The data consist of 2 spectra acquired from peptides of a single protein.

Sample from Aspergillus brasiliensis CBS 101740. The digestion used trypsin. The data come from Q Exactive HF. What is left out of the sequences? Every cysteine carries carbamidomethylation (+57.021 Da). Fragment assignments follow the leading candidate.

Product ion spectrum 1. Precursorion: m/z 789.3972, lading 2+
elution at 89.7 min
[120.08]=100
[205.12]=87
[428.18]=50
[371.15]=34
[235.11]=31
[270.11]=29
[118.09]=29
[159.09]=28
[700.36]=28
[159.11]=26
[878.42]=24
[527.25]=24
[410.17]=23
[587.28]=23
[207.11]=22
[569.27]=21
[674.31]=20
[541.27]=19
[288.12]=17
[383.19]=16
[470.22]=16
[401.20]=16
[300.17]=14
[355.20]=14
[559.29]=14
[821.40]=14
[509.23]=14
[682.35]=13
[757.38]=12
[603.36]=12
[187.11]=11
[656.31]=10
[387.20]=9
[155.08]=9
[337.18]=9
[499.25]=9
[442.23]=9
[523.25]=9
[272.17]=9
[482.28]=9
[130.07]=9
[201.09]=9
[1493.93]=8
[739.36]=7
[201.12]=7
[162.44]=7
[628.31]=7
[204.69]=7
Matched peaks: 118.09 [y1] | 205.12 [y2] | 821.40 [y8] | 878.42 [y9] | 201.09 [b2] | 288.12 [b3] | 401.20 [b4] | 587.28 [b5] | 700.36 [b6] | 757.38 [b7] | 187.11 [y2-H2O] | 270.11 [b3-H2O] | 383.19 [b4-H2O] | 569.27 [b5-H2O] | 682.35 [b6-H2O] | 559.29 [a5] | 155.08 [internal GP] | 201.12 [internal SL] | 207.11 [internal FS-CO] | 235.11 [internal FS] | 272.17 [internal LW-CO] | 300.17 [internal LW] | 371.15 [internal PTGD] | 387.20 [internal SLW] | 470.22 [internal PTGDV] | 120.08 [immonium F] | 159.09 [immonium W]
Ranking: {"EASLWLGPTGDVFSV": "99%"}

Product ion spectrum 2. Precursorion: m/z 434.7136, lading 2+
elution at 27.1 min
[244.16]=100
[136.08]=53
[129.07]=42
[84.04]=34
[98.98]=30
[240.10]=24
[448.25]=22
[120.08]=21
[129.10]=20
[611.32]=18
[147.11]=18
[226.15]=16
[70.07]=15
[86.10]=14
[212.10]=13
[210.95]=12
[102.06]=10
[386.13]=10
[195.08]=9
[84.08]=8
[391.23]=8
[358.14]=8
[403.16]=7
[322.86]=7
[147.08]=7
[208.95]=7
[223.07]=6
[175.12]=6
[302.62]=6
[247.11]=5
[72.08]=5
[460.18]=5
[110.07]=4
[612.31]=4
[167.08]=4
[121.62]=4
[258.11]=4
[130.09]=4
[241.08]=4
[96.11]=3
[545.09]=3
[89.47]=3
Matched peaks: 147.11 [y1] | 244.16 [y2] | 391.23 [y3] | 448.25 [y4] | 611.32 [y5] | 258.11 [b2] | 129.10 [y1-H2O] | 130.09 [y1-NH3] | 226.15 [y2-H2O] | 240.10 [b2-H2O] | 241.08 [b2-NH3] | 403.16 [b3-H2O] | 460.18 [b4-H2O] | 102.06 [a1] | 70.07 [immonium P] | 84.04 [immonium E-H2O] | 84.08 [immonium K-NH3] | 120.08 [immonium F] | 136.08 [immonium Y]
Ranking: {"EQYGFPK": "99%"}

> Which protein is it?
Acetoacetate decarboxylase (ASPBRDRAFT_666359, A0A1L9U340).

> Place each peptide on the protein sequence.
EQYGFPK (110-116), EASLWLGPTGDVFSV (239-253).

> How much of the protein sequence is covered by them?
Residues covered: 22; residues in the protein: 253; coverage: 9%.